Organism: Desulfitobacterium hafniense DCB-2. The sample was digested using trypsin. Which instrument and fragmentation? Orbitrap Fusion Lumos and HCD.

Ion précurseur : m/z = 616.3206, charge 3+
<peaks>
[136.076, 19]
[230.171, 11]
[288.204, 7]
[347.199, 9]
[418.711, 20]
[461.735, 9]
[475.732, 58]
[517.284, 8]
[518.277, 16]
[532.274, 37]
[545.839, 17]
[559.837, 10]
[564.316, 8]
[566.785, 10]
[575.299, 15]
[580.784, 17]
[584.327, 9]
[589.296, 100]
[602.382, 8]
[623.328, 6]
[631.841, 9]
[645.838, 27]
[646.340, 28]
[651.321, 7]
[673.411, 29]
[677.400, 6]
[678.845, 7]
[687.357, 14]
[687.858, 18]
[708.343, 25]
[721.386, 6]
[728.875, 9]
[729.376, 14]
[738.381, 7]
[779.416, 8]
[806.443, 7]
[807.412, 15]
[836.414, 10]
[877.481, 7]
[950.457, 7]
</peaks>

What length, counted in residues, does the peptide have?
13 amino acid residues.

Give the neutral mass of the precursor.
1845.940 Da, calculated as (m/z − 1.00728) × 3.

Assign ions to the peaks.
708.343 [b4], 136.076 [Y immonium], 807.412 [b5], 230.171 [intact tag], 779.416 [a5], 564.316 [y4], 877.481 [y7], 288.204 [y2], 806.443 [y6], 651.321 [b3], 623.328 [a3], 677.400 [y5]

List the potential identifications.
(+229.16)-EYEGVYAEIFELR (0.99)

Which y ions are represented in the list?
y2, y4, y5, y6 and y7.

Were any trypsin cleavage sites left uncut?
Missed sites: 0.

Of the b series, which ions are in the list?
b3, b4 and b5.